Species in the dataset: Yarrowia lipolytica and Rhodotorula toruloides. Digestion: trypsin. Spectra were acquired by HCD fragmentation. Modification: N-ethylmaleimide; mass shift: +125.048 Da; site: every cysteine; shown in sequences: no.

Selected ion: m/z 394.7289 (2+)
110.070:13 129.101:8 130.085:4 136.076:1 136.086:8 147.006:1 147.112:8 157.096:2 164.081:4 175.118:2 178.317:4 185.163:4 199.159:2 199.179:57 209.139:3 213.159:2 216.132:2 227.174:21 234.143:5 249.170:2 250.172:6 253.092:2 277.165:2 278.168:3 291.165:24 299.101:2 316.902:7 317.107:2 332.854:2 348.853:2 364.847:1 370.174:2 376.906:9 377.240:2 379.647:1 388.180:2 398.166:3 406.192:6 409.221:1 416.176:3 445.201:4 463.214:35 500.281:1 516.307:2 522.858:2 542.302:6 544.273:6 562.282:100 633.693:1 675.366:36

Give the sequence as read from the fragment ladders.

The 2+ precursor at m/z 394.7289 corresponds to a neutral mass of 787.443 Da.

The y-ion series, read from the C-terminus, with a start of 19.018 (water plus a proton):
y1 147.112: +128.094 = K
y2 234.143: +87.031 = S
y3 291.165: +57.022 = G
y4 406.192: +115.027 = D
y5 463.214: +57.022 = G
y6 562.282: +99.068 = V
y7 675.366: +113.084 = L/I
Between the last y ion and the whole peptide (MH+): 113.08 = L/I

Spectrum assigned to ILVGDGSK (calc. 787.444 Da). Caveat: nothing in these steps tells L from I.

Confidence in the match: near certain, 99%
Labelled peaks: 562.282 = y6 | 199.179 = a2 | 675.366 = y7 | 463.214 = y5 | 291.165 = y3 | 227.174 = b2 | 147.112 = y1 | 129.101 = y1-H2O | 406.192 = y4 | 544.273 = y6-H2O | 234.143 = y2 | 185.163 = LV-CO internal | 445.201 = y5-H2O | 130.085 = y1-NH3 | 317.107 = GDGS internal | 216.132 = y2-H2O | 157.096 = VG internal | 388.180 = y4-H2O | 213.159 = LV internal